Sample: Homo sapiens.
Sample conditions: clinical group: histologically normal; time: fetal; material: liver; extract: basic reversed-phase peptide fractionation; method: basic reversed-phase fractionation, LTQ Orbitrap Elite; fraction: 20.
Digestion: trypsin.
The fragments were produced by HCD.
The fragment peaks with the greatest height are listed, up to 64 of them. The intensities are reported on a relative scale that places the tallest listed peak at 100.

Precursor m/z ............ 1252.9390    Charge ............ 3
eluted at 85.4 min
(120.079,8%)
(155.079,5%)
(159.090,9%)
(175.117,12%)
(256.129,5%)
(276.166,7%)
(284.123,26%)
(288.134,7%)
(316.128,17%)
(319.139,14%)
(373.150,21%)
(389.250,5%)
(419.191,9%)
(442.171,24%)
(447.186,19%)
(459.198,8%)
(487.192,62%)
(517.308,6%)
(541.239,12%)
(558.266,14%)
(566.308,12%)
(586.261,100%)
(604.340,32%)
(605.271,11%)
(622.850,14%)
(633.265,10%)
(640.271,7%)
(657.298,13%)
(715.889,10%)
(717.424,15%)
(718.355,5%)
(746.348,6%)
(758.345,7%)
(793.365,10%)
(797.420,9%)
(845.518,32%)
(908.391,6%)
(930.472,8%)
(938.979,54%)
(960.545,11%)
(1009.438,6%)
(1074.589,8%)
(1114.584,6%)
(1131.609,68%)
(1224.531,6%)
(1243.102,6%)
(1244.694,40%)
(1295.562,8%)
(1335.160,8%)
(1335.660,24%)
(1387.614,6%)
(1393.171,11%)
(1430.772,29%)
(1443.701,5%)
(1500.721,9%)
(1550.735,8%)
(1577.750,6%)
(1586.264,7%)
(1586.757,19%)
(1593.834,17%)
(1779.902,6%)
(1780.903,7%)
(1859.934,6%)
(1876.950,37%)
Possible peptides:
- (-17.03)-QGFGNVATNTDGKNYC(+57.02)GLPGEYWLGNDKISQLTR [0.90]
Mods: cyclisation to pyroglutamate on the N-terminus and carbamidomethylation on C16
Elemental formula: C164H246N46O54S
Monoisotopic mass: 3755.7638 Da
Mass error: +8.3 ppm
Matched intensity: 88%
Bonds covered: 23 of 33
Taxon: Homo sapiens
Peaks accounted for:
(120.079,8%) [imm(F)]
(155.079,5%) [PG internal]
(159.090,9%) [imm(W)]
(175.117,12%) [y1]
(256.129,5%) [?]
(276.166,7%) [y2]
(284.123,26%) [PGE internal]
(288.134,7%) [a3]
(316.128,17%) [b3]
(319.139,14%) [FGN internal]
(373.150,21%) [b4]
(389.250,5%) [y3]
(419.191,9%) [?]
(442.171,24%) [?]
(447.186,19%) [PGEY internal]
(459.198,8%) [a5]
(487.192,62%) [b5]
(517.308,6%) [y4]
(541.239,12%) [?]
(558.266,14%) [a6]
(566.308,12%) [y10^2]
(586.261,100%) [b6]
(604.340,32%) [y5]
(605.271,11%) [?]
(622.850,14%) [y11^2]
(633.265,10%) [PGEYW internal]
(640.271,7%) [b7-17]
(657.298,13%) [b7]
(715.889,10%) [y12^2]
(717.424,15%) [y6]
(718.355,5%) [?]
(746.348,6%) [PGEYWL internal]
(758.345,7%) [b8]
(793.365,10%) [?]
(797.420,9%) [y13^2]
(845.518,32%) [y7]
(908.391,6%) [?]
(930.472,8%) [y16-17^2]
(938.979,54%) [y16^2]
(960.545,11%) [y8]
(1009.438,6%) [b20-17^2]
(1074.589,8%) [y9]
(1114.584,6%) [y10-17]
(1131.609,68%) [y10]
(1224.531,6%) [?]
(1243.102,6%) [?]
(1244.694,40%) [y11]
(1295.562,8%) [?]
(1335.160,8%) [y23^2]
(1335.660,24%) [y23^2 13C]
(1387.614,6%) [b14]
(1393.171,11%) [?]
(1430.772,29%) [y12]
(1443.701,5%) [?]
(1500.721,9%) [?]
(1550.735,8%) [y27^2]
(1577.750,6%) [y28-17^2]
(1586.264,7%) [y28^2]
(1586.757,19%) [y28^2 13C]
(1593.834,17%) [y13]
(1779.902,6%) [y15]
(1780.903,7%) [y15 13C]
(1859.934,6%) [y16-17]
(1876.950,37%) [y16]